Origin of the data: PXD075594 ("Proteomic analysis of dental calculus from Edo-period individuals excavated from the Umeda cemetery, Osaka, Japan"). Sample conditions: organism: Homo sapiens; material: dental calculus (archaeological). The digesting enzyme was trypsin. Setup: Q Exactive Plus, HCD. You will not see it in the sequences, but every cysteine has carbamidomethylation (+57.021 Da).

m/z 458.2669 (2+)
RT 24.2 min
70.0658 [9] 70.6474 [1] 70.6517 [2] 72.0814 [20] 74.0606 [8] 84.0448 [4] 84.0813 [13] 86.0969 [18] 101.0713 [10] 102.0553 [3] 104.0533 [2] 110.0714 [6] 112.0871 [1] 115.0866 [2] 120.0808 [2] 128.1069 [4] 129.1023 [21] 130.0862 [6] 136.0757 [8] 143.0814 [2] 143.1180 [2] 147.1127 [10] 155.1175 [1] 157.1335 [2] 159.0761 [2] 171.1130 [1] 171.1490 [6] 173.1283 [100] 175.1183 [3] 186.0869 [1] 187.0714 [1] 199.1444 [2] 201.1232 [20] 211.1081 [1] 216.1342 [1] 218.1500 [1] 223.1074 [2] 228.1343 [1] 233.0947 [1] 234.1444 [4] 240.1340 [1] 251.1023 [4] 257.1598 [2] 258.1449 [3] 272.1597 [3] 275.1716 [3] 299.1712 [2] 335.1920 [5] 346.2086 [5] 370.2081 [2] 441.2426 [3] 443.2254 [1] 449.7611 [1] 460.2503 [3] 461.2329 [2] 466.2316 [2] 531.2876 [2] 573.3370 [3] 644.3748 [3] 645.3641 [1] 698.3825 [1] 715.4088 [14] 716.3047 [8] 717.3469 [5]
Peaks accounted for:
ion	m/z
y1	147.1127
y2	275.1716
y3	346.2086
y4	460.2503
y5	573.3370
y6	644.3748
y7	715.4088
b2	201.1232
b3	272.1597
y1-H2O	129.1023
y1-NH3	130.0862
y2-H2O	257.1598
y2-NH3	258.1449
y4-NH3	443.2254
y7-NH3	698.3825
a1	74.0606
a2	173.1283
internal-AA-CO	115.0866
internal-AA	143.0814
internal-VA-CO	143.1180
internal-VA	171.1130
internal-NA	186.0869
internal-LN	228.1343
internal-ALN	299.1712
internal-AALN	370.2081
V immonium	72.0814
Q-NH3 immonium	84.0448
K-NH3 immonium	84.0813
L/I immonium	86.0969
Q immonium	101.0713
Match: TVAALNAQK
Conf.: very strong, 99%
Calculated mass: 914.5185 Da | Precursor error: +0.8 ppm | Share of listed intensity explained: 74% | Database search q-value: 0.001 | Order not shown by the fragments: T1-V2